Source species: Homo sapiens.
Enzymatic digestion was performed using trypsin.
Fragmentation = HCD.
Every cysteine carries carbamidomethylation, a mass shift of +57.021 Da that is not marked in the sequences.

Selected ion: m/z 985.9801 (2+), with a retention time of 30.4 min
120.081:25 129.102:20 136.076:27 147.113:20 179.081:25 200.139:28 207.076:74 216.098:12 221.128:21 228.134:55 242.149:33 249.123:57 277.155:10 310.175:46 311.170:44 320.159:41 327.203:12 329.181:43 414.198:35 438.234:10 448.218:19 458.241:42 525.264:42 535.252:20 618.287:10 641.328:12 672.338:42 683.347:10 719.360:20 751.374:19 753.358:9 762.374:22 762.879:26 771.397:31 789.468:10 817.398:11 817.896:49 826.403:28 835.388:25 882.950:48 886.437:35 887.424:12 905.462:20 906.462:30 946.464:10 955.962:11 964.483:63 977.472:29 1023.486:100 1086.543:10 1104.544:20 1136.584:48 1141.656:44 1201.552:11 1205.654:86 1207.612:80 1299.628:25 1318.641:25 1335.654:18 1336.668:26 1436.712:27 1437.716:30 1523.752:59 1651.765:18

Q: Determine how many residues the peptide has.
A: 16 residues.

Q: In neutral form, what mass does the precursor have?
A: In daltons, 1969.946, from (m/z − 1.00728) × 2.

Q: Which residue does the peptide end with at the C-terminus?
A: K = lysine.

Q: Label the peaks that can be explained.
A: y1 = 147.113, y2 = 310.175, y3 = 438.234, y4 = 525.264, y5 = 672.338, y6 = 771.397, y7 = 886.437, y8 = 1023.486, y9 = 1136.584, y10 = 1207.612, y11 = 1335.654, y12 = 1436.712, y13 = 1523.752, y13++ = 762.374, y14++ = 826.403, y15++ = 882.950, b1 = 207.076, b2 = 320.159, b3 = 448.218, b4 = 535.252, b7 = 835.388, b11 = 1299.628, y1-H2O = 129.102, y11-NH3 = 1318.641, y14-NH3++ = 817.896, b5-H2O = 618.287, a1 = 179.081, prec-NH3++ = 977.472, internal QS = 216.098, internal LQ = 242.149, internal LQS-H2O = 311.170, internal LQS = 329.181, imm. F = 120.081, imm. Y = 136.076, y13++ M+1 = 762.879, y11 M+1 = 1336.668, y12 M+1 = 1437.716

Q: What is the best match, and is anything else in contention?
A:
#1 [Carbamyl]-YLQSTQAIHDVFSQYK, 0.99

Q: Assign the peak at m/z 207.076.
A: The ion b1 gives the peak at m/z 207.076; it corresponds to the first residue (Y), charge 1+.